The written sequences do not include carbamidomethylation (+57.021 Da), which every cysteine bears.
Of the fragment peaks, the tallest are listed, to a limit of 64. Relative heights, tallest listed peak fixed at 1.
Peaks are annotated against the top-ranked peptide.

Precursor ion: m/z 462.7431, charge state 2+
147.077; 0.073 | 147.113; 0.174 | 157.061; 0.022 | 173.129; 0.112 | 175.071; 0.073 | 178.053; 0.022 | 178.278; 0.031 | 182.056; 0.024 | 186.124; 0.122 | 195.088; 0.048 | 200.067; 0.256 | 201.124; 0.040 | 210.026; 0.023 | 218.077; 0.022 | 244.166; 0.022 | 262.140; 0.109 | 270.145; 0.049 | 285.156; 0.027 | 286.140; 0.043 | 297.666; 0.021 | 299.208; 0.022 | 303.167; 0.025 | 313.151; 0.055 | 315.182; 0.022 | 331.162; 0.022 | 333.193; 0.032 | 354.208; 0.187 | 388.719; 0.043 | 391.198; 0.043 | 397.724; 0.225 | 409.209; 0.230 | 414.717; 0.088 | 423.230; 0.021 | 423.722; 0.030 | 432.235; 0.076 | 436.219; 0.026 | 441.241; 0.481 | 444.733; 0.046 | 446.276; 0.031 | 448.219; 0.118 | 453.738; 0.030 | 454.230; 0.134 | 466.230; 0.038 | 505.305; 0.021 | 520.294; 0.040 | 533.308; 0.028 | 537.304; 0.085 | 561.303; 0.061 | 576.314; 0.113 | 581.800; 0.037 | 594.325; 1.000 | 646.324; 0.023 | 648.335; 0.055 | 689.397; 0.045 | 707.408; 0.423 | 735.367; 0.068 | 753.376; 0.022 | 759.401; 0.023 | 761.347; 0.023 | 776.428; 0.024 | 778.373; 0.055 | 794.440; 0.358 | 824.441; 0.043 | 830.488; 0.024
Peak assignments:
  147.113 y1
  262.140 y2
  409.209 y3
  537.304 y4
  594.325 y5
  297.666 y5++
  707.408 y6
  354.208 y6++
  794.440 y7
  397.724 y7++
  218.077 b2
  331.162 b3
  778.373 b7
  391.198 y3-H2O
  576.314 y5-H2O
  689.397 y6-H2O
  776.428 y7-H2O
  388.719 y7-H2O++
  200.067 b2-H2O
  313.151 b3-H2O
  646.324 b6-NH3
  761.347 b7-NH3
  303.167 a3
  453.738 precursor-H2O++
  454.230 precursor-NH3++
  173.129 internal SL-CO
  186.124 internal GK
  201.124 internal SL
  299.208 internal LGK
  333.193 internal GKF
  446.276 internal LGKF
  448.219 internal GKFD
Rank 1: (carb)-SSLGKFDK, 85%
Modified residues: carbamylation on the N-terminus | Molecular formula: C40H65N11O14 | Monoisotopic mass: 923.4712 Da | Error: +0.4 ppm | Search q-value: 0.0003 | Protein match: GTPase-activating protein and VPS9 domain-containing protein 1 (GAPVD1, Q14C86) | Order not shown by the fragments: none

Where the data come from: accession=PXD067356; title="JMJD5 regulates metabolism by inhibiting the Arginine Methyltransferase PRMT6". Species in the dataset: Homo sapiens and Mus musculus. Conditions of this sample: genotype: JMJD5 catalytically dead mutant. The protease used was trypsin. Instrument: Orbitrap Fusion Lumos; fragmentation: HCD.